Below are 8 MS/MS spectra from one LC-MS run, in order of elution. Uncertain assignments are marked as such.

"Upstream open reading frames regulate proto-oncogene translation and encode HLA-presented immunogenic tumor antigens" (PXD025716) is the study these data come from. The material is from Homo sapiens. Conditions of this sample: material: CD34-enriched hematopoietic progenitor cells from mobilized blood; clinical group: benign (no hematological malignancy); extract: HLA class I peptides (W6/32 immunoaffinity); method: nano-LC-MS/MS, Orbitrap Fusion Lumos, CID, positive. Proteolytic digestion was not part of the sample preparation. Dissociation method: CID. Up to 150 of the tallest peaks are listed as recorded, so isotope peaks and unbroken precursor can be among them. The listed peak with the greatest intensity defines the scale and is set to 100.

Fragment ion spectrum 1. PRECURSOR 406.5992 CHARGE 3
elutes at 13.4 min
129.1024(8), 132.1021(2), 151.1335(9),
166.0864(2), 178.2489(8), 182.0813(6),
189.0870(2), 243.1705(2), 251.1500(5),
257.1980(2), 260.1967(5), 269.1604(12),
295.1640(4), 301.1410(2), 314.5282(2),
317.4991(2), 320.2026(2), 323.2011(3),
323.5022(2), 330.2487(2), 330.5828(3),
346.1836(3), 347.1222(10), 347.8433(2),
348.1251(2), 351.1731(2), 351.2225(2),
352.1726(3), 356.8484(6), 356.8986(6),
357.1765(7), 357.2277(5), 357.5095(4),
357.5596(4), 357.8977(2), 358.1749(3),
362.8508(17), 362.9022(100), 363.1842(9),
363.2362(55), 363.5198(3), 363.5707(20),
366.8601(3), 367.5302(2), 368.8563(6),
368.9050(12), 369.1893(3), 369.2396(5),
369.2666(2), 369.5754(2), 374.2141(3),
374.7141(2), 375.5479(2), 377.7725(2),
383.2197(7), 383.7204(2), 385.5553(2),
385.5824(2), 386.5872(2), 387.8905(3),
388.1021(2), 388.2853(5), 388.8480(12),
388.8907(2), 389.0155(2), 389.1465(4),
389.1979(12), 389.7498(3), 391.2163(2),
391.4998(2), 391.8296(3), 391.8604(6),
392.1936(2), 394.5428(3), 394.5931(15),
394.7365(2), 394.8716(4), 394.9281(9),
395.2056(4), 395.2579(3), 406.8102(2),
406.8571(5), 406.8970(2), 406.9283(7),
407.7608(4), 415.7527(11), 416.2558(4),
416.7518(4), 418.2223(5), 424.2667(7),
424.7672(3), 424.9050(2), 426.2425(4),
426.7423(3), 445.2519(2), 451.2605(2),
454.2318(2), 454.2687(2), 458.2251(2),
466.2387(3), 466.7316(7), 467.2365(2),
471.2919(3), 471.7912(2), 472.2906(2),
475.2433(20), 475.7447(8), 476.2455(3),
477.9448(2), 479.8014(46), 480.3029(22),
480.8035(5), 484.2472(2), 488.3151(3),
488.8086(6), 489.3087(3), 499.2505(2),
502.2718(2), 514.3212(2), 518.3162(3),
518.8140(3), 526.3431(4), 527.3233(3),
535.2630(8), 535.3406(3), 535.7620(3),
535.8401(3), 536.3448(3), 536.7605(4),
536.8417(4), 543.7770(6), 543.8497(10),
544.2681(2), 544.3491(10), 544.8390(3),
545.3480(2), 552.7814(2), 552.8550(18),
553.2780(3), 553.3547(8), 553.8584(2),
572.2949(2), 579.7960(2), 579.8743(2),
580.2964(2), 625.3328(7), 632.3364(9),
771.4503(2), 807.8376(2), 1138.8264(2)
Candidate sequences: no reliable match
Measured neutral mass: 1216.776 Da

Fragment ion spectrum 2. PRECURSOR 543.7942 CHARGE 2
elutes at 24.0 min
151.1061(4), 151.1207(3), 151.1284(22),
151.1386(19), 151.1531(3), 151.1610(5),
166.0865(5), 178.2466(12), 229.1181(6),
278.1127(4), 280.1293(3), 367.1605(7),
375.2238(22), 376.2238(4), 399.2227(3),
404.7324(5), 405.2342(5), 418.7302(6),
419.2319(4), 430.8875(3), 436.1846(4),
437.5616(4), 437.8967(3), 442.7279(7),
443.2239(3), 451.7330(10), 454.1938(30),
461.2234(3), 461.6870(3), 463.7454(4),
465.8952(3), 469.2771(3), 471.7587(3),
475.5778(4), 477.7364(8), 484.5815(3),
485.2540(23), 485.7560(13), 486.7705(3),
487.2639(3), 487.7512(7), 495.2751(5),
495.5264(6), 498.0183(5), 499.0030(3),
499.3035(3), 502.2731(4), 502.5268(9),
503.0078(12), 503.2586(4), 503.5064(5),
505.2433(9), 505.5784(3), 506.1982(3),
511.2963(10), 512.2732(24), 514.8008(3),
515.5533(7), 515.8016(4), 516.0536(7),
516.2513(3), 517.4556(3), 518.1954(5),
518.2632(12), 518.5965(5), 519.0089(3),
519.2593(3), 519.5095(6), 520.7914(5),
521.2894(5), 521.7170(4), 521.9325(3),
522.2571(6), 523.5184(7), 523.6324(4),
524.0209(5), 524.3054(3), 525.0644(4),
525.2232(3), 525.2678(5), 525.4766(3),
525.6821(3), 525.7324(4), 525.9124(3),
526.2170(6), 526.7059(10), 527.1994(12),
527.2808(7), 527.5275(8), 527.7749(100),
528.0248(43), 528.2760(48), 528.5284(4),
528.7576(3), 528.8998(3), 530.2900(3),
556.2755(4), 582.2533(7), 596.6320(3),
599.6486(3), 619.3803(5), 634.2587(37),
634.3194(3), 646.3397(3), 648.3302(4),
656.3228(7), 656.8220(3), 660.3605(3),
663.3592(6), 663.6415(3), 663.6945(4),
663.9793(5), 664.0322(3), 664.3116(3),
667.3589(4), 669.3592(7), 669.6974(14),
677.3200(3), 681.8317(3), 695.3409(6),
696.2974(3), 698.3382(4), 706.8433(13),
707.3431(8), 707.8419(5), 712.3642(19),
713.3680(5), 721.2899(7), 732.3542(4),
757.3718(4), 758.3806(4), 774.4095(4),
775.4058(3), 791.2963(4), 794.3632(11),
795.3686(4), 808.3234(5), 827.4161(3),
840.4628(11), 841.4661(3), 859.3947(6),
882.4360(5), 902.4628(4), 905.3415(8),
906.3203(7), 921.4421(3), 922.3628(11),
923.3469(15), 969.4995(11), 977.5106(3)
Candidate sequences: {"ALQQDGVKEV": "90%"}
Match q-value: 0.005; Protein: Rho-related GTP-binding protein RhoG (RHOG, P84095); Measured neutral mass: 1085.574 Da
Annotation: [(229.12, "y2-18"), (375.22, "y3"), (376.22, "y3 13C"), (442.73, "y8-18^2"), (443.22, "y8-17^2"), (451.73, "y8^2"), (485.25, "b9^2"), (485.76, "b9^2 13C"), (528.28, "a5"), (556.28, "b5"), (646.34, "y6"), (695.34, "b7-17"), (712.36, "b7"), (713.37, "b7 13C"), (757.37, "y7-17"), (758.38, "y7-17 13C"), (774.41, "y7"), (775.41, "y7 13C"), (840.46, "b8"), (841.47, "b8 13C"), (902.46, "y8"), (969.50, "b9")]
Probably mixed in: NYNNQSSNF [z=2] - y1 166.09, b2 278.11, y2 280.13, y3 367.16, y4 454.19, b4 506.20, y5 582.25, b5 634.26, y6 696.30, b6 721.29, b7 808.32, b8 922.36

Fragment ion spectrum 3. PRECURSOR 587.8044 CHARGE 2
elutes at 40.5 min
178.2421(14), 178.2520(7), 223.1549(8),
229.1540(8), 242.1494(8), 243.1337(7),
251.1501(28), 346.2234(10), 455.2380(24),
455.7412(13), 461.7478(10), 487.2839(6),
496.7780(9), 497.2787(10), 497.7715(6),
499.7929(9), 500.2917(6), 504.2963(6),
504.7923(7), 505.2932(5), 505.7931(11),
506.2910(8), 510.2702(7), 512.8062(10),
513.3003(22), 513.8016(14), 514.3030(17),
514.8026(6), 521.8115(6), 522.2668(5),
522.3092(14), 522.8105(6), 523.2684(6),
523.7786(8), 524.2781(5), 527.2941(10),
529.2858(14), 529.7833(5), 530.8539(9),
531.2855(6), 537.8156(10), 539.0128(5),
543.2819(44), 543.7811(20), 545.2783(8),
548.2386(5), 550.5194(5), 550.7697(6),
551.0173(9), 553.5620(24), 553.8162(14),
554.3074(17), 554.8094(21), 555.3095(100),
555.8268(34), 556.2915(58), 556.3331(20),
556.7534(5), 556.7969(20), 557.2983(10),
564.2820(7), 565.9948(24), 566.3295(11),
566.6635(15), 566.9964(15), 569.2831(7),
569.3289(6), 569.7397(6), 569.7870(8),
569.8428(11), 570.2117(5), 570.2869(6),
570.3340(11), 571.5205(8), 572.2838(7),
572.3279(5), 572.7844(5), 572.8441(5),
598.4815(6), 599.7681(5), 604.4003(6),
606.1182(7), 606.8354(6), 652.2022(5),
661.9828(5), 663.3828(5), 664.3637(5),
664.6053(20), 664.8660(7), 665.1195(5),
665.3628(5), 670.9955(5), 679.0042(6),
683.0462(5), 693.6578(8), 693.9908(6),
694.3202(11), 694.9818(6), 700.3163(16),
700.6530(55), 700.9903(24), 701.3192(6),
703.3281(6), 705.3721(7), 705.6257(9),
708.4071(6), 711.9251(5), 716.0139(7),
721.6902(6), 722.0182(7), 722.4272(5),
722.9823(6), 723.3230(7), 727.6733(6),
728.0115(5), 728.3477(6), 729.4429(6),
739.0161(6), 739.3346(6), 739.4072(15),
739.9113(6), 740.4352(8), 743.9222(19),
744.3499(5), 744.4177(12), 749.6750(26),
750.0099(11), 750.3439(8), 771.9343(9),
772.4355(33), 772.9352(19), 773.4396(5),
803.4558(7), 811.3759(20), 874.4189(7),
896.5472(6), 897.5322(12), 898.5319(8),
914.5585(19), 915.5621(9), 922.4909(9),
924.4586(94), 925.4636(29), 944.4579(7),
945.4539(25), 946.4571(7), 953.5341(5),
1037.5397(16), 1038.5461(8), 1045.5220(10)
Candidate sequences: {"HLLERSWYA": "95%"}
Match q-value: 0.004; Protein: E3 ubiquitin-protein ligase synoviolin (SYVN1, Q86TM6); Measured neutral mass: 1173.594 Da
Annotation: [(223.15, "a2"), (251.15, "b2"), (346.22, "b3-18"), (461.75, "b7^2"), (510.27, "y8-18^2"), (543.28, "b8^2"), (543.78, "b8^2 13C"), (811.38, "y6"), (922.49, "b7"), (924.46, "y7"), (925.46, "y7 13C"), (1037.54, "y8"), (1038.55, "y8 13C")]

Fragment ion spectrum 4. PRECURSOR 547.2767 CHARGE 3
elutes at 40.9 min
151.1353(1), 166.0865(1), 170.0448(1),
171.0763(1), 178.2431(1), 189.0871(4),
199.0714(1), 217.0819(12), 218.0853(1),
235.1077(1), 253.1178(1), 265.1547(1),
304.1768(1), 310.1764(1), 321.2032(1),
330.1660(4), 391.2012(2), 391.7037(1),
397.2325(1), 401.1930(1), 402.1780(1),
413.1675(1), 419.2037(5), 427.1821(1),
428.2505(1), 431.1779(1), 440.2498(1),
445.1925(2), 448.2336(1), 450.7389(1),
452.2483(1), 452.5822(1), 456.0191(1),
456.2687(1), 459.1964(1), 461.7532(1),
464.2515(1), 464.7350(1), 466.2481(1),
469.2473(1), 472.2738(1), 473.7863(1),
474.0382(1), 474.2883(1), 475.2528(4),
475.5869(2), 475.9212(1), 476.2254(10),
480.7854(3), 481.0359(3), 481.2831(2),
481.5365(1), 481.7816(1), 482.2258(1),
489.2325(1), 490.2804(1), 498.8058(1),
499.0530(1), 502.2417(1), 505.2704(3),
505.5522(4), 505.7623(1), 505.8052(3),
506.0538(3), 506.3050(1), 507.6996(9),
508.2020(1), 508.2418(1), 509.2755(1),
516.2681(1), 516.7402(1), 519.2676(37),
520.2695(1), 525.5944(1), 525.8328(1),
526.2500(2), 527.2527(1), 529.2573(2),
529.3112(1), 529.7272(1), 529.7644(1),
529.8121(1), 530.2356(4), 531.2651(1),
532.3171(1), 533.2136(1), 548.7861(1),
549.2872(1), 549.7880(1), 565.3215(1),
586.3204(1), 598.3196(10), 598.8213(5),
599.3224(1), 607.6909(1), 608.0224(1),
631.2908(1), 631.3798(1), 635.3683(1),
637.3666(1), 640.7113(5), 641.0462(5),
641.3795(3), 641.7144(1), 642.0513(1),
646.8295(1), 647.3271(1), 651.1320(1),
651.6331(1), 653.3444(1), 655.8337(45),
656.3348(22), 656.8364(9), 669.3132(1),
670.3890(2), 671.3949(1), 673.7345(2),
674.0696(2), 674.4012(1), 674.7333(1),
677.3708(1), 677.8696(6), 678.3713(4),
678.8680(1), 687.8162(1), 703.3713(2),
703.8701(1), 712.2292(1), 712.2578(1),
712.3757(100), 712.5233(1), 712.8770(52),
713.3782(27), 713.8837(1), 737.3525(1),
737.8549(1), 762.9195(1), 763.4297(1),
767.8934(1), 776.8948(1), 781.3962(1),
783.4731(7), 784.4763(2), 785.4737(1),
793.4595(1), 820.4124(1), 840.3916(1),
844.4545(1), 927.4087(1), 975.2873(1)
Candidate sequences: {"SEIDVSSEGVKGAKSF": "90%"}
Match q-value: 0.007; Protein: EF-hand domain-containing protein D2 (EFHD2, Q96C19); Measured neutral mass: 1638.808 Da
Annotation: [(166.09, "y1"), (189.09, "a2"), (199.07, "b2-18"), (217.08, "b2"), (218.09, "b2 13C"), (235.11, "y2-18"), (253.12, "y2"), (330.17, "b3"), (397.23, "y8^2"), (427.18, "b4-18"), (445.19, "b4"), (452.25, "y4"), (461.75, "y9^2"), (475.25, "y14^3"), (475.59, "y14^3 13C"), (475.92, "y14^3 13C2"), (505.27, "y10^2"), (509.28, "y5"), (526.25, "b5-18"), (527.25, "b5-18 13C"), (598.32, "y12^2"), (598.82, "y12^2 13C"), (599.32, "y12^2 13C2"), (631.29, "b6"), (637.37, "y6"), (646.83, "y13-18^2"), (647.33, "y13-18^2 13C"), (655.83, "y13^2"), (656.33, "y13^2 13C"), (656.84, "y13^2 13C2"), (703.37, "y14-18^2"), (703.87, "y14-18^2 13C"), (712.38, "y14^2"), (712.88, "y14^2 13C"), (713.38, "y14^2 13C2"), (713.88, "y14^2 13C3"), (767.89, "y15-18^2"), (776.89, "y15^2"), (793.46, "y8"), (820.41, "prec^2")]

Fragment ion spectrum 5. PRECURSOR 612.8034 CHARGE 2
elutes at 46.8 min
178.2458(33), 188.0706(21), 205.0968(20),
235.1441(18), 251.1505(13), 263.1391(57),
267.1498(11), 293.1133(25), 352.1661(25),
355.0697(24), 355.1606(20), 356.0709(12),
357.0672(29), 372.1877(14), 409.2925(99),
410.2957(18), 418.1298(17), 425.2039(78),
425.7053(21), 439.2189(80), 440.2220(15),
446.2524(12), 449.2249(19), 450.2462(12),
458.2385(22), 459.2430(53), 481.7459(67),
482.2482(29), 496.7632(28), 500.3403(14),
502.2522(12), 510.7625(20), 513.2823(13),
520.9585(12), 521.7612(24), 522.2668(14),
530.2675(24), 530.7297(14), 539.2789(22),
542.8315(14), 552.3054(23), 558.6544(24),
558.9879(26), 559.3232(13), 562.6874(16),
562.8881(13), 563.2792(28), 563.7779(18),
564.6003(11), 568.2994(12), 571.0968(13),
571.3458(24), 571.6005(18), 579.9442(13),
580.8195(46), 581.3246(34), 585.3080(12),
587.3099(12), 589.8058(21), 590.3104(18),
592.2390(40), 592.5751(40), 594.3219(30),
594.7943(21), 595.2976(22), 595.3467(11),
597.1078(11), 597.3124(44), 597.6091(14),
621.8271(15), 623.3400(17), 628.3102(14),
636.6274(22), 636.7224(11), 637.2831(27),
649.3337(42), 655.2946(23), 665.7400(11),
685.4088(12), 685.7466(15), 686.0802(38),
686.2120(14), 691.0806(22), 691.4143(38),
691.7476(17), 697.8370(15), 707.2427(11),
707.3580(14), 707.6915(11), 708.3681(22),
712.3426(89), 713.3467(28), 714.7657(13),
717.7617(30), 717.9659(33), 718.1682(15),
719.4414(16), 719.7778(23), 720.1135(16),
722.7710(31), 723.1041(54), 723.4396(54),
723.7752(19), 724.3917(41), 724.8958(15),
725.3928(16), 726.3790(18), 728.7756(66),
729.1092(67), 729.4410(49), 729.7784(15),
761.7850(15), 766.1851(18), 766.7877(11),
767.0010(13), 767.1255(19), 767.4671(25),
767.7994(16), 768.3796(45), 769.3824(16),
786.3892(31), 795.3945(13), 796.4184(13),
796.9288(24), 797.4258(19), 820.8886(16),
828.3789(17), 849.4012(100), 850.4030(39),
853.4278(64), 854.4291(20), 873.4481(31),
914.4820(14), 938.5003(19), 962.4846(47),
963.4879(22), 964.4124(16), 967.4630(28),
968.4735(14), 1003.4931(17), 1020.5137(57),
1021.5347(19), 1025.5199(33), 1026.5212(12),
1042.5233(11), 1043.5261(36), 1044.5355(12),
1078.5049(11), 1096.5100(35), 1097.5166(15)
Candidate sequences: {"EEIETAIKEY": "99%"}
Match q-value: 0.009; Protein: Fasciculation and elongation protein zeta-2 (FEZ2, Q9UHY8); Measured neutral mass: 1223.592 Da
Annotation: [(293.11, "y2-18"), (439.22, "y3"), (440.22, "y3 13C"), (539.28, "y9-18^2"), (552.31, "y4"), (623.34, "y5"), (655.29, "b6-18"), (707.36, "y6-17"), (724.39, "y6"), (725.39, "y6 13C"), (768.38, "b7-18"), (769.38, "b7-18 13C"), (786.39, "b7"), (853.43, "y7"), (854.43, "y7 13C"), (914.48, "b8"), (1025.52, "b9-18"), (1026.52, "b9-18 13C"), (1043.53, "b9"), (1044.54, "b9 13C")]

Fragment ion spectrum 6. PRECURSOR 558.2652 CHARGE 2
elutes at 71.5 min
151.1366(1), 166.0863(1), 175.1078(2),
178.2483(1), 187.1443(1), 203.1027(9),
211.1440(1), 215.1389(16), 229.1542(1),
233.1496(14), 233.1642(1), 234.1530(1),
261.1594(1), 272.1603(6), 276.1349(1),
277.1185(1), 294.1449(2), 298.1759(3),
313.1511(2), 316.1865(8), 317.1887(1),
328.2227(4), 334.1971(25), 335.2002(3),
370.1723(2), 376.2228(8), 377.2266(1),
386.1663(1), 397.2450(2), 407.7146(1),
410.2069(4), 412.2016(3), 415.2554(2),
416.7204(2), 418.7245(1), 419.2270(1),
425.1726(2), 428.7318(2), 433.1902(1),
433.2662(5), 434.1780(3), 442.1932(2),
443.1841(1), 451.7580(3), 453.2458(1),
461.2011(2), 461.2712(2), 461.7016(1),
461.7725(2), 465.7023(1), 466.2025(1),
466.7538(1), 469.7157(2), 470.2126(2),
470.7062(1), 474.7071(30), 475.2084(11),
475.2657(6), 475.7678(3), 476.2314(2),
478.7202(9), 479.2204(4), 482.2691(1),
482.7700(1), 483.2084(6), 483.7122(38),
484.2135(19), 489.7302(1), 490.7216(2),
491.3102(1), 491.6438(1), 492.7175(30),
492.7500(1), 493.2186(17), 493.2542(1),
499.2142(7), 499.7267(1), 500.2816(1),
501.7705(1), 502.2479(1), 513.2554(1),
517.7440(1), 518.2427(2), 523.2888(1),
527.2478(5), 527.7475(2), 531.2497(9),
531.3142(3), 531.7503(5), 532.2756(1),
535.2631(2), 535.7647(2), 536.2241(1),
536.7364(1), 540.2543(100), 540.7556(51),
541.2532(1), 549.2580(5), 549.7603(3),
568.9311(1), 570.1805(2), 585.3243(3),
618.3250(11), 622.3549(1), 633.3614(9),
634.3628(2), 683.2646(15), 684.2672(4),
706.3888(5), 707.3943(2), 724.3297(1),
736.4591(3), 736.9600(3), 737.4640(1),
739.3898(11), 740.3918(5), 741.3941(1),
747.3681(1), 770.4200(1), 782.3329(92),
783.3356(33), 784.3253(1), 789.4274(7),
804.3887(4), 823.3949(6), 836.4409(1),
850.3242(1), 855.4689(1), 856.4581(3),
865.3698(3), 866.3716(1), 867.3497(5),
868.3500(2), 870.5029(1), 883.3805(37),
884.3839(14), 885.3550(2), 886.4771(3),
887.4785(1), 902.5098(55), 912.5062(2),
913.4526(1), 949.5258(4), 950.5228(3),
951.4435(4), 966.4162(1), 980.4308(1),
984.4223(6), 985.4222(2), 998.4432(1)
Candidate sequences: no confident match
Measured neutral mass: 1114.516 Da

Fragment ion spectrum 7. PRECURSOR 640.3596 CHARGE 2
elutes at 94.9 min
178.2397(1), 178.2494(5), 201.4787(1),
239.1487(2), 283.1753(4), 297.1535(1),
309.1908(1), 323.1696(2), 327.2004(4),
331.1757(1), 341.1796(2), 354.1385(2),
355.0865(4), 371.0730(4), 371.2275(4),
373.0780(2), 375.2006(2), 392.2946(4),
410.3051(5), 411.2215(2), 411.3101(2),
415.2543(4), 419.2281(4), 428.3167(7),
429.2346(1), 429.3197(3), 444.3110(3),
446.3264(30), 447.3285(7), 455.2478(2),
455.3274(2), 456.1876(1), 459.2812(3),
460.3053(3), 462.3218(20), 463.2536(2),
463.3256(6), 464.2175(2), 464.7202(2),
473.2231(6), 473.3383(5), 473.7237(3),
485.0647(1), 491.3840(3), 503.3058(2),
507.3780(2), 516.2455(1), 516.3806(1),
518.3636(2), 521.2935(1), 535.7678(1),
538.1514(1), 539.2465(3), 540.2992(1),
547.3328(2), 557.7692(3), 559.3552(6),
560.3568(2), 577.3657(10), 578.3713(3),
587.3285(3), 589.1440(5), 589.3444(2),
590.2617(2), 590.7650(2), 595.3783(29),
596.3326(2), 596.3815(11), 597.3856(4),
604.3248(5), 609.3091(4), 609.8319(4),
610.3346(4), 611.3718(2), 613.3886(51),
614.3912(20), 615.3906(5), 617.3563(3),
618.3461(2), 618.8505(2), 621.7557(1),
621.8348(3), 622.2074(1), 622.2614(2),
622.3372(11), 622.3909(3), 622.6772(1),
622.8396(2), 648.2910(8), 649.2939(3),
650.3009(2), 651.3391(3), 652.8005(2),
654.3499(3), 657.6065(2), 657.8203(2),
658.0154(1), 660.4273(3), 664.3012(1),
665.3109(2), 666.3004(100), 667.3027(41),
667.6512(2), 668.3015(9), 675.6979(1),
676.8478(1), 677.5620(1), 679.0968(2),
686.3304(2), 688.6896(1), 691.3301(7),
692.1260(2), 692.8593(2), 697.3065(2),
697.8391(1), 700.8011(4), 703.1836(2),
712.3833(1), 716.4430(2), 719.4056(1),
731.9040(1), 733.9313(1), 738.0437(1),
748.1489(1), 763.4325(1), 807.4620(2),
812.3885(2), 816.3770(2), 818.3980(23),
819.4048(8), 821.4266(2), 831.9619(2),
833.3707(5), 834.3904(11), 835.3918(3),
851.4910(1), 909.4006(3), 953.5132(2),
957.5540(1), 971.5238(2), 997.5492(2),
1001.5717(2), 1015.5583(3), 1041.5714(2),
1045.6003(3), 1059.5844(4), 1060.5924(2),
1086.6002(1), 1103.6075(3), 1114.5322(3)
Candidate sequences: none found
Measured neutral mass: 1278.705 Da

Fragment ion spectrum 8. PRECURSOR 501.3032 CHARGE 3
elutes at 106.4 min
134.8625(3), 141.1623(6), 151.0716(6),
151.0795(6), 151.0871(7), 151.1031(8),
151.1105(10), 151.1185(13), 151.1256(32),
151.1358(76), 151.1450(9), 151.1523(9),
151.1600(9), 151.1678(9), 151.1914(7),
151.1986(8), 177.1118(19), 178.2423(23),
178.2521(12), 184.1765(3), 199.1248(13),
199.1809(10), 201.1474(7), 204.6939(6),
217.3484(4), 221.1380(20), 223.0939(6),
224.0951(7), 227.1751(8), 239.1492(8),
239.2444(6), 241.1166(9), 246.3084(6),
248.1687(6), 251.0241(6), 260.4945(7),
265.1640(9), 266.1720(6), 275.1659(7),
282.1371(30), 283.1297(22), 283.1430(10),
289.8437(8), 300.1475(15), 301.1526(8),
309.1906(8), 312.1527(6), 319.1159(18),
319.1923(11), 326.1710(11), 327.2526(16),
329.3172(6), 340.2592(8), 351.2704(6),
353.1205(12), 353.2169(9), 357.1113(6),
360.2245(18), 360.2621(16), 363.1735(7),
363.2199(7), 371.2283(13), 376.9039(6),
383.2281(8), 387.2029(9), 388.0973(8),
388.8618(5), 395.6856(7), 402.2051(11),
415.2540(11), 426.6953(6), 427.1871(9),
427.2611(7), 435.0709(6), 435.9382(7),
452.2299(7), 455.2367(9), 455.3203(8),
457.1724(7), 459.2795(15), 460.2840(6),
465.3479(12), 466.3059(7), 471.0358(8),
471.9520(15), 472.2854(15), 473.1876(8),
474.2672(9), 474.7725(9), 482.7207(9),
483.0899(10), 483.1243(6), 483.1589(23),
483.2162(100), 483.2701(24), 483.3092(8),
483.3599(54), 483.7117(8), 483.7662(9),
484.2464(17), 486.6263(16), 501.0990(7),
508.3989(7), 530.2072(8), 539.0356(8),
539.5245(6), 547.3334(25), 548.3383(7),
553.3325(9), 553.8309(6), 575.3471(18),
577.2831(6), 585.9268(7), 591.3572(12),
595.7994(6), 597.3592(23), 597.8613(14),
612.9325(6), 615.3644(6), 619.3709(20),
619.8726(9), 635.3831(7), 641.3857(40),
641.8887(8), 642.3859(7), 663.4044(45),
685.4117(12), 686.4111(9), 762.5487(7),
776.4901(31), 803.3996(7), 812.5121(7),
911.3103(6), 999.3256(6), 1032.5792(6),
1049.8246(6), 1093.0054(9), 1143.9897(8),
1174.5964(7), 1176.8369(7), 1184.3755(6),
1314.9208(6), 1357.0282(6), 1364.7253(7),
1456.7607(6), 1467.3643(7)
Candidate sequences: no reliable match
Measured neutral mass: 1500.888 Da